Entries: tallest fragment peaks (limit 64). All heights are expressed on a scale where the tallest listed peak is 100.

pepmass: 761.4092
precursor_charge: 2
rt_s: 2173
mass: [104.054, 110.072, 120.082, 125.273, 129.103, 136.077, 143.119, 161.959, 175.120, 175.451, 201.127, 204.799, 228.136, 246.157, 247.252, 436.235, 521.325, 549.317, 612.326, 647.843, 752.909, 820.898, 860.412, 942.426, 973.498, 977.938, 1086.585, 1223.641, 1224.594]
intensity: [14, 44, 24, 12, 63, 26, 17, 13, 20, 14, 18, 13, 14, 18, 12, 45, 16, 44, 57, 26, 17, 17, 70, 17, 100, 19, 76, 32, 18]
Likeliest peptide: NLAHLIGEVAEEAR (99%)
PTMs: none | Molecular formula: C65H108N20O22 | Mass error: +6.0 ppm | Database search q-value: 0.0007 | Precursor neutral mass: 1520.804 Da
Interpreted peaks: 175.120 is y1+; 246.157 is y2+; 860.412 is y8+; 973.498 is y9+; 1086.585 is y10+; 1223.641 is y11+; 612.326 is y11++; 647.843 is y12++; 228.136 is b2+; 436.235 is b4+; 549.317 is b5+; 521.325 is a5+; 110.072 is immonium H

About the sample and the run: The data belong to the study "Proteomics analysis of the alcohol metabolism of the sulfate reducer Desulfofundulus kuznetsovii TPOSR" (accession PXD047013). The sample was obtained from Desulfofundulus sp. TPOSR. The protease here was trypsin. Tandem mass spectra were obtained on Orbitrap Exploris 480 by means of HCD fragmentation.